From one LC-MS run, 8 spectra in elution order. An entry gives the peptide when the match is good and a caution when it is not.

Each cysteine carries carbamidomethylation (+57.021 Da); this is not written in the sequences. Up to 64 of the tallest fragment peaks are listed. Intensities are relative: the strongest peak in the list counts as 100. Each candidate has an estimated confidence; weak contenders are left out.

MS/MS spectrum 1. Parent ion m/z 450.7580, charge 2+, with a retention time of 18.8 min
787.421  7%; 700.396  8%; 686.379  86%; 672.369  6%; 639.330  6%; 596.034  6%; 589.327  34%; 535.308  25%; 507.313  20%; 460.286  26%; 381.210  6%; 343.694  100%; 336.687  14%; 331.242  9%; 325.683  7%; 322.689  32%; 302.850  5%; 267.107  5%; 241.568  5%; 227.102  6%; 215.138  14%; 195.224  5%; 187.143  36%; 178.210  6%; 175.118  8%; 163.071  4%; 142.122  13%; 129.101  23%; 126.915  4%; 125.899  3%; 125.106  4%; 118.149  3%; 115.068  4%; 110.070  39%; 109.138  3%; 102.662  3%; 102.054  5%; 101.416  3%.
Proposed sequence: LTPEER[Dimethyl]K
Conf.: 0.90
Monoisotopic mass: 899.5076 Da
Peak annotations: 102.054 = Imm-E | 129.101 = y1-H2O+ | 187.143 = a2+ | 215.138 = b2+ | 227.102 = internal PE | 331.242 = y2+ | 343.694 = y5++ | 460.286 = y3+ | 589.327 = y4+ | 686.379 = y5+ | 787.421 = y6+

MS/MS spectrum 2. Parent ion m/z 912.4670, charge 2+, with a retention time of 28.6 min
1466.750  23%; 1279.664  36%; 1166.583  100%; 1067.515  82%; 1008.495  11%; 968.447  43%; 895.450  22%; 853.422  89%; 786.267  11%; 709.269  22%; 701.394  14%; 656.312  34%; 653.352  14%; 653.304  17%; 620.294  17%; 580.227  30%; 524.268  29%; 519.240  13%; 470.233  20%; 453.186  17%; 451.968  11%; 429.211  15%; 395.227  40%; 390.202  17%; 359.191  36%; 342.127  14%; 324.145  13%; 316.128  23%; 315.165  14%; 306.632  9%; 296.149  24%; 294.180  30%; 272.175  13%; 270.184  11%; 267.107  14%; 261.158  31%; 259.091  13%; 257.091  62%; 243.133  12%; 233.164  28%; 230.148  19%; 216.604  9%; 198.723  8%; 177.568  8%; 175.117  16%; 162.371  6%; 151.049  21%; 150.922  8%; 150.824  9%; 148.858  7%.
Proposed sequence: TKEWIVVDAEGHNLGR
Conf.: 0.99
Monoisotopic mass: 1822.9326 Da | Cleavage: one end was not made by the enzyme
Peak annotations: 175.117 = y1+ | 230.148 = b2+ | 359.191 = b3+ | 429.211 = internal EWI | 853.422 = y8+ | 968.447 = y9+ | 1067.515 = y10+ | 1166.583 = y11+ | 1279.664 = y12+

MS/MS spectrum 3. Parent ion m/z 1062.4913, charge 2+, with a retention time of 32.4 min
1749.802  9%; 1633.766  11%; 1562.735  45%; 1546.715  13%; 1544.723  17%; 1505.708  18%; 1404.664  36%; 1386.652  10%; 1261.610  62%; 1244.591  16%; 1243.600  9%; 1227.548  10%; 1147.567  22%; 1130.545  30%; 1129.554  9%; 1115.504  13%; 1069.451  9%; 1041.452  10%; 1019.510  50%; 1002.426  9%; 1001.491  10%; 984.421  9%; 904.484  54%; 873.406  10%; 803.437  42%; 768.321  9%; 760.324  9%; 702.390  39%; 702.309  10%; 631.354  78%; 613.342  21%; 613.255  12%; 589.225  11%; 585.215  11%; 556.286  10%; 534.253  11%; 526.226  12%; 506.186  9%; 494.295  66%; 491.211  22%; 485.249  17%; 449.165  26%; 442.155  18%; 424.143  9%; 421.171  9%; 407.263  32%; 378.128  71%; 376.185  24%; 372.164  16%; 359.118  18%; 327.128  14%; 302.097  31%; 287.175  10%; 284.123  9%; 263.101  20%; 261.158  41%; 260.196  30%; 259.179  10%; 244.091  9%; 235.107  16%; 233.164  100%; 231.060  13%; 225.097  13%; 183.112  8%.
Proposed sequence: IFDDAGTE[Methyl]NQDTTAHSFLK
Conf.: 0.90
Monoisotopic mass: 2122.9807 Da
Peak annotations: 225.097 = internal HS | 231.060 = internal DD | 233.164 = a2+ | 235.107 = internal SF | 244.091 = internal QD | 260.196 = y2+ | 261.158 = b2+ | 263.101 = internal FD | 302.097 = internal DDA | 359.118 = internal DDAG | 372.164 = internal HSF | 376.185 = b3+ | 378.128 = internal FDD | 407.263 = y3+ | 449.165 = internal FDDA | 485.249 = internal HSFL | 491.211 = b4+ | 494.295 = y4+ | 613.342 = y5-H2O+ | 631.354 = y5+ | 702.309 = b7-H2O+ | 702.390 = y6+ | 803.437 = y7+ | 904.484 = y8+ | 1001.491 = y9-H2O+ | 1019.510 = y9+ | 1129.554 = y10-H2O+ | 1130.545 = y10-NH3+ | 1147.567 = y10+ | 1243.600 = y11-H2O+ | 1244.591 = y11-NH3+ | 1261.610 = y11+ | 1386.652 = y12-H2O+ | 1404.664 = y12+ | 1505.708 = y13+ | 1544.723 = y14-H2O+ | 1562.735 = y14+ | 1633.766 = y15+

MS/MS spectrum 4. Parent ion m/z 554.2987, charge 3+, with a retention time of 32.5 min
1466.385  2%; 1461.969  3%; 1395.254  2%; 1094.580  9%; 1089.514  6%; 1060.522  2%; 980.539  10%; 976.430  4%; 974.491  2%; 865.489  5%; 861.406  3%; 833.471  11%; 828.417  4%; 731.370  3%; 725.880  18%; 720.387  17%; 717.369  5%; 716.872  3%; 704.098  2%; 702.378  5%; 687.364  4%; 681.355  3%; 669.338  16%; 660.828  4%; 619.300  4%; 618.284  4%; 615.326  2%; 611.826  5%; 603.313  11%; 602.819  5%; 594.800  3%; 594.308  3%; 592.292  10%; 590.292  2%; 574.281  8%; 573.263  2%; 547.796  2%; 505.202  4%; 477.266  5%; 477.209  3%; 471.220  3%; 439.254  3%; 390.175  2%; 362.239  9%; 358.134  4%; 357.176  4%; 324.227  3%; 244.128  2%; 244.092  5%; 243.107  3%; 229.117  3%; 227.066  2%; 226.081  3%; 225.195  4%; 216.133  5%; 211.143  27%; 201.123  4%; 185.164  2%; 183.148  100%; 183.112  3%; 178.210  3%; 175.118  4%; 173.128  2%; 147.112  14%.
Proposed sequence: [Delta:H(2)C(2)]-ALLDQNFIKDDSKK
Conf.: 0.85
Lower-ranked matches: another sequence or form [0.15]
Monoisotopic mass: 1659.8832 Da
Peak annotations: 147.112 = y1+ | 183.148 = a2+ | 201.123 = internal LD-CO | 211.143 = b2+ | 216.133 = internal SK | 229.117 = internal LD | 243.107 = internal QN | 244.092 = internal DQ | 244.128 = internal KD | 324.227 = b3+ | 357.176 = internal LDQ | 358.134 = internal DQN | 362.239 = y3+ | 390.175 = internal QNF | 439.254 = b4+ | 471.220 = internal LDQN | 477.266 = y4+ | 505.202 = internal DQNF | 547.796 = y9++ | 574.281 = y5-H2O+ | 592.292 = y5+ | 602.819 = y10-H2O++ | 603.313 = y10-NH3++ | 611.826 = y10++ | 660.828 = y11-NH3++ | 669.338 = y11++ | 681.355 = b6+ | 702.378 = y6-H2O+ | 716.872 = y12-H2O++ | 717.369 = y12-NH3++ | 720.387 = y6+ | 725.880 = y12++ | 828.417 = b7+ | 833.471 = y7+ | 980.539 = y8+ | 1094.580 = y9+

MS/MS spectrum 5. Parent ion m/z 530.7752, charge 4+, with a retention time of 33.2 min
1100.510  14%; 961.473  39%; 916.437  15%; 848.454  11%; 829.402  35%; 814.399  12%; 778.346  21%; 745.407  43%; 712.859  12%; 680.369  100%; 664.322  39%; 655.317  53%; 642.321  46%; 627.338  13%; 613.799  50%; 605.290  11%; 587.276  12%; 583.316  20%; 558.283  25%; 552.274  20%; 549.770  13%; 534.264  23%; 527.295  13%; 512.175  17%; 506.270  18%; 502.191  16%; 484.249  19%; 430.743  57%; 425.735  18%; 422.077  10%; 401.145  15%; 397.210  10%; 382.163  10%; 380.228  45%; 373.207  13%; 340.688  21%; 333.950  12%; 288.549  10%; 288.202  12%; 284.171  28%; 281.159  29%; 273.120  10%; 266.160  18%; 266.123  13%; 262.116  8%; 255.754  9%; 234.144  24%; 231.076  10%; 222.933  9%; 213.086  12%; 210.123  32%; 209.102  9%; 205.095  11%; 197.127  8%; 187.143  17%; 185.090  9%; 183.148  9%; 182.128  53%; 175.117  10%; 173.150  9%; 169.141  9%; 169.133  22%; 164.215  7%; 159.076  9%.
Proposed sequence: QVAVFD[Dehydrated]TAFHQTIPVEAHK
Conf.: 0.35
Lower-ranked matches: QVAVFDTAFHQT[Dehydrated]IPVEAHK [0.25]; QVAVFDT[Dehydrated]AFHQTIPVEAHK [0.20]; another sequence or form [0.20]
Peak annotations (top candidate): 169.133 = internal PV-CO | 197.127 = internal PV | 209.102 = internal AH | 210.123 = b2-H2O+ | 266.123 = internal HQ | 266.160 = y2-H2O+ | 281.159 = b3-H2O+ | 284.171 = y2+ | 340.688 = y6++ | 380.228 = b4-H2O+ | 484.249 = y4+ | 527.295 = b5-H2O+ | 534.264 = internal PVEAH | 549.770 = b10++ | 583.316 = y5+ | 605.290 = b11-NH3++ | 613.799 = b11++ | 642.321 = b6+ | 655.317 = b12-H2O++ | 664.322 = b12++ | 680.369 = y6+ | 814.399 = b8+ | 961.473 = b9+

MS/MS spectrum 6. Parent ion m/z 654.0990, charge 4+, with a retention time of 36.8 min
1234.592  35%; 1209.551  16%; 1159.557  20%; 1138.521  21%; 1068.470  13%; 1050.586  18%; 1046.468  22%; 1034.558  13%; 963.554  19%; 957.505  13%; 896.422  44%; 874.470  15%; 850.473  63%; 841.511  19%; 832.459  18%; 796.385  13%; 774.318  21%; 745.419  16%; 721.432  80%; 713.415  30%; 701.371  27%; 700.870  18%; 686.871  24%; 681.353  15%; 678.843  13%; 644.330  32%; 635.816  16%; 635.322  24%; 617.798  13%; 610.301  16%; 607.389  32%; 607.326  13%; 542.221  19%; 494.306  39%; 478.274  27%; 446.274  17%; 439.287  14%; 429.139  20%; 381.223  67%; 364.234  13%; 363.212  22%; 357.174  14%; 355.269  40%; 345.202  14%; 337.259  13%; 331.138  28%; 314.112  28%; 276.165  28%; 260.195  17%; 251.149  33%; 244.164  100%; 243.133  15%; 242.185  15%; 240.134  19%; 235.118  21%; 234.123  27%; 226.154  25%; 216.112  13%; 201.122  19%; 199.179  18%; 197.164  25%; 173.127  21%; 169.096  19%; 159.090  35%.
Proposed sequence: KLITQEKW[Oxidation]DEIYSLENLIHPK
Conf.: 0.70
Lower-ranked matches: another sequence or form [0.30]
Peak annotations: 159.090 = Imm-W | 173.127 = internal SL-CO | 201.122 = internal SL | 226.154 = y2-H2O+ | 235.118 = internal HP | 242.185 = b2+ | 243.133 = internal EI | 244.164 = y2+ | 251.149 = internal IH | 337.259 = b3-H2O+ | 355.269 = b3+ | 357.174 = internal LEN | 363.212 = y3-H2O+ | 364.234 = internal LIH | 381.223 = y3+ | 439.287 = b4-NH3+ | 478.274 = internal NLIH | 494.306 = y4+ | 607.326 = y10++ | 607.389 = y5+ | 635.322 = b10-H2O++ | 635.816 = b10-NH3++ | 644.330 = b10++ | 700.870 = b11++ | 701.371 = b11++ 13C | 713.415 = b6+ | 721.432 = y6+ | 832.459 = y7-H2O+ | 841.511 = b7+ | 850.473 = y7+ | 963.554 = y8+ | 1050.586 = y9+

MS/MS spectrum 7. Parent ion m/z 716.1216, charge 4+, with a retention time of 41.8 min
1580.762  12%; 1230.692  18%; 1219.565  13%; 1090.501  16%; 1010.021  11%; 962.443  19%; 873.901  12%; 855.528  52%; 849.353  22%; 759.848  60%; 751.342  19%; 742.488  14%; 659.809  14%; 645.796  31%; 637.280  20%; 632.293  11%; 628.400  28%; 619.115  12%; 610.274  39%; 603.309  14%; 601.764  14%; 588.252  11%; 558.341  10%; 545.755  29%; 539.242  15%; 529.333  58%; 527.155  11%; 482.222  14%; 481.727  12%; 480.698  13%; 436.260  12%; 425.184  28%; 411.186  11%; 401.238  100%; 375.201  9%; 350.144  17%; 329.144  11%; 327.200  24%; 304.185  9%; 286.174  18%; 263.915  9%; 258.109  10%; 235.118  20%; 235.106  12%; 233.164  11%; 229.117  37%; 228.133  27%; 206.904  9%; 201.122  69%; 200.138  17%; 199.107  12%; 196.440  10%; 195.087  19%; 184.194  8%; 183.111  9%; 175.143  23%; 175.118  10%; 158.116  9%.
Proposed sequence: unknown

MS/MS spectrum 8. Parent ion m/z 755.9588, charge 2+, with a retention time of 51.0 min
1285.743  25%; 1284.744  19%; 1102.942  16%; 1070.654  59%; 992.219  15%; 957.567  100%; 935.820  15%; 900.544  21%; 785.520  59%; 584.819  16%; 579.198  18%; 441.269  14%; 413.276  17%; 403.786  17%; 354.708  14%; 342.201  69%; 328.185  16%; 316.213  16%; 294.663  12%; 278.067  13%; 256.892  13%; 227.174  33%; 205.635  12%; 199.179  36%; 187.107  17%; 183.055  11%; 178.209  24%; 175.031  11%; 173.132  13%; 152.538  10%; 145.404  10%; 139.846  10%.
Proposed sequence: LLDVIGDLSLIGVR[Dimethyl]
Conf.: 0.35
Lower-ranked matches: another sequence or form [0.65]
Peak annotations: 199.179 = a2+ | 227.174 = b2+ | 328.185 = internal LDV | 342.201 = b3+ | 413.276 = a4+ | 441.269 = b4+ | 785.520 = y7+ | 900.544 = y8+ | 957.567 = y9+ | 1070.654 = y10+ | 1284.744 = y12+ | 1285.743 = y12+ 13C

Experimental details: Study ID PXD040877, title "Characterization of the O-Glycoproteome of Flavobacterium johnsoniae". Sample: Flavobacterium johnsoniae UW101. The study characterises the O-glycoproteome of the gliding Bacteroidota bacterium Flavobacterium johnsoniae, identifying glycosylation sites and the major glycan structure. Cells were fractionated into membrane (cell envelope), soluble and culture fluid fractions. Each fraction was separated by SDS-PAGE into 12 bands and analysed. Conditions of this sample: strain: UW101; material: soluble fraction; extract: SDS-PAGE gel bands, trypsin digest. Digestion was done with trypsin. Data were collected on Orbitrap Fusion Lumos.